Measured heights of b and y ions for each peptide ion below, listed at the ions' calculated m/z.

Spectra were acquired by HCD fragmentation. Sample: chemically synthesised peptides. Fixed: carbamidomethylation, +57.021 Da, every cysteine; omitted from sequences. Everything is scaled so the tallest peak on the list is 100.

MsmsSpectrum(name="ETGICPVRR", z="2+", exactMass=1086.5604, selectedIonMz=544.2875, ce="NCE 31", moz=[175.119, 288.119, 429.242, 479.766, 527.341, 687.372, 913.456], h=[47, 19, 10, 100, 18, 9, 27], ion=["y1", "b3", "y7++", "y8++", "y4", "y5", "b8"])

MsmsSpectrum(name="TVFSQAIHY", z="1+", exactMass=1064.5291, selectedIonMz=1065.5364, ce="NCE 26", moz=[319.140, 432.224, 503.261, 634.320, 718.352, 747.404, 865.420, 884.462], h=[82, 26, 26, 55, 20, 37, 26, 100], ion=["y2", "y3", "y4", "b6", "y6", "b7", "y7", "b8"])

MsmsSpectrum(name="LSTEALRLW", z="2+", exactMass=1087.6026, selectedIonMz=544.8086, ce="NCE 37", moz=[201.123, 205.097, 302.171, 318.181, 474.282, 502.251, 587.366, 658.404, 771.436, 787.446, 884.520, 888.494, 975.526], h=[16, 11, 1, 7, 18, 2, 36, 100, 8, 57, 1, 71, 71], ion=["b2", "y1", "b3", "y2", "y3", "b5", "y4", "y5", "b7", "y6", "b8", "y7", "y8"])

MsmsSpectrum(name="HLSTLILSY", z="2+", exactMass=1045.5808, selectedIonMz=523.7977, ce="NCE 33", moz=[182.081, 251.150, 269.113, 276.661, 333.203, 338.182, 382.197, 389.745, 433.261, 439.230, 552.314, 665.398, 778.482, 865.514], h=[75, 26, 86, 1, 3, 6, 4, 1, 3, 10, 74, 100, 20, 4], ion=["y1", "b2", "y2", "b5++", "b6++", "b3", "y3", "b7++", "b8++", "b4", "b5", "b6", "b7", "b8"])

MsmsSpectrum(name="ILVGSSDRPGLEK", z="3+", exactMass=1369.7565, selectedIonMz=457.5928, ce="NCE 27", moz=[147.113, 227.175, 276.155, 451.241, 494.757, 523.267, 543.314, 572.801, 629.344, 672.356, 699.415, 901.474, 988.506, 1045.527], h=[8, 18, 2, 2, 4, 36, 2, 100, 27, 1, 2, 1, 2, 4], ion=["y1", "b2", "y2", "y8++", "y9++", "y10++", "y5", "y11++", "y12++", "b7", "y6", "y8", "y9", "y10"])

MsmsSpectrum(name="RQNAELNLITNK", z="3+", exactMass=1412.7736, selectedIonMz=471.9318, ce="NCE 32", moz=[147.113, 200.109, 235.627, 238.147, 261.156, 285.167, 294.689, 300.148, 356.690, 362.203, 399.210, 413.712, 470.247, 470.254, 472.774, 475.287, 588.372, 599.290, 702.414, 712.374, 815.499, 826.417, 939.501, 944.541], h=[12, 2, 5, 1, 21, 7, 1, 4, 1, 51, 35, 2, 41, 41, 1, 40, 18, 100, 22, 20, 7, 28, 4, 1], ion=["y1", "b3++", "b4++", "y4++", "y2", "b2", "y5++", "b5++", "b6++", "y3", "b3", "b7++", "b4", "b8++", "y8++", "y4", "y5", "b5", "y6", "b6", "y7", "b7", "b8", "y8"])

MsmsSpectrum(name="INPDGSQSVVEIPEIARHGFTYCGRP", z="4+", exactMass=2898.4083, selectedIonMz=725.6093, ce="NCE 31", moz=[228.134, 325.187, 554.272, 661.315, 716.367, 717.857, 782.378, 830.904, 887.446, 891.434, 898.427, 900.403, 951.968, 1001.502, 1051.036, 1094.552, 1158.581, 1230.608], h=[25, 3, 22, 7, 8, 10, 13, 100, 17, 18, 3, 3, 27, 27, 8, 13, 5, 3], ion=["b2", "b3", "y14+++", "y11++", "b20+++", "y12++", "y13++", "y14++", "y15++", "y24+++", "b9", "y7", "y16++", "y17++", "y18++", "y19++", "y20++", "y22++"])

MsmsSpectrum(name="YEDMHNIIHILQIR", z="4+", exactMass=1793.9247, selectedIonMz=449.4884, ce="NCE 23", moz=[293.113, 321.719, 385.175, 390.248, 416.262, 419.591, 422.869, 463.271, 501.614, 529.346, 544.628, 577.258, 628.883, 633.800, 642.430], h=[16, 8, 10, 10, 21, 13, 9, 17, 93, 25, 100, 21, 26, 10, 24], ion=["b2", "y5++", "b9+++", "y6++", "y3", "y10+++", "b10+++", "y11+++", "y12+++", "y4", "y13+++", "b9++", "y10++", "b10++", "y5"])

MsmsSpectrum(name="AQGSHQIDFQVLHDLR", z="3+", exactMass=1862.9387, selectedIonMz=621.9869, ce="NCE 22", moz=[175.119, 200.103, 288.203, 327.190, 403.230, 514.288, 540.289, 556.760, 606.294, 653.373, 662.836, 752.441, 760.902, 788.879, 804.418, 832.929, 837.385], h=[18, 9, 49, 8, 11, 36, 24, 35, 35, 32, 7, 10, 7, 100, 18, 68, 19], ion=["y1", "b2", "y2", "y5++", "y3", "y8++", "y4", "b10++", "b11++", "y5", "b12++", "y6", "y12++", "b14++", "y13++", "y14++", "b8"])

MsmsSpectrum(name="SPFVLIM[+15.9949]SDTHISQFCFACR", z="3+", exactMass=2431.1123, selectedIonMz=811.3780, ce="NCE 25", moz=[175.119, 185.092, 332.160, 431.229, 544.313, 622.803, 657.397, 679.345, 713.821, 722.861, 814.851, 860.354, 888.369, 944.911, 1001.453, 1050.987, 1075.445, 1124.521], h=[8, 7, 32, 40, 21, 6, 6, 5, 23, 5, 22, 9, 41, 82, 100, 39, 24, 26], ion=["y1", "b2", "b3", "b4", "b5", "b11++", "b6", "b12++", "y11++", "b13++", "y13++", "y6", "y14++", "y15++", "y16++", "y17++", "y8", "y18++"])

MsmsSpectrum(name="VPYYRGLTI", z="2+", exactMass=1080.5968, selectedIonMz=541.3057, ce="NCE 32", moz=[132.102, 197.128, 233.150, 360.192, 425.235, 443.245, 475.758, 491.771, 559.356, 679.356, 722.420, 736.378, 849.462, 885.483, 950.509, 982.536], h=[11, 10, 13, 1, 1, 1, 1, 100, 5, 1, 49, 2, 4, 89, 3, 53], ion=["y1", "b2", "y2", "b3", "b7++", "y7++", "b8++", "y8++", "y5", "b5", "y6", "b6", "b7", "y7", "b8", "y8"])

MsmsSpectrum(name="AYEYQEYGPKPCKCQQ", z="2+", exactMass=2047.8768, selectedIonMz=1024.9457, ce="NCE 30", moz=[147.076, 235.108, 364.150, 435.166, 527.214, 563.261, 761.842, 784.315, 820.344, 843.374, 907.895, 951.911, 1045.492, 1102.513, 1265.577, 1394.619, 1522.678, 1614.726], h=[15, 59, 68, 8, 11, 23, 12, 14, 100, 14, 10, 15, 28, 59, 38, 24, 17, 12], ion=["y1", "b2", "b3", "y3", "b4", "y4", "y12++", "b6", "y6", "y13++", "y14++", "b15++", "y8", "y9", "y10", "y11", "y12", "b13"])

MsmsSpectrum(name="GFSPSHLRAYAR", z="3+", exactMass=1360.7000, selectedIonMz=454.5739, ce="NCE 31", moz=[175.119, 205.097, 246.156, 292.129, 318.682, 375.224, 409.219, 443.754, 477.251, 480.257, 487.270, 535.796, 558.783, 579.312, 636.358, 652.847, 749.442, 1116.558], h=[6, 18, 1, 4, 1, 3, 1, 10, 1, 3, 19, 89, 2, 100, 1, 1, 1, 1], ion=["y1", "b2", "y2", "b3", "y5++", "y6++", "y3", "y7++", "b9++", "y4", "y8++", "y9++", "b10++", "y10++", "y5", "y11++", "y6", "b10"])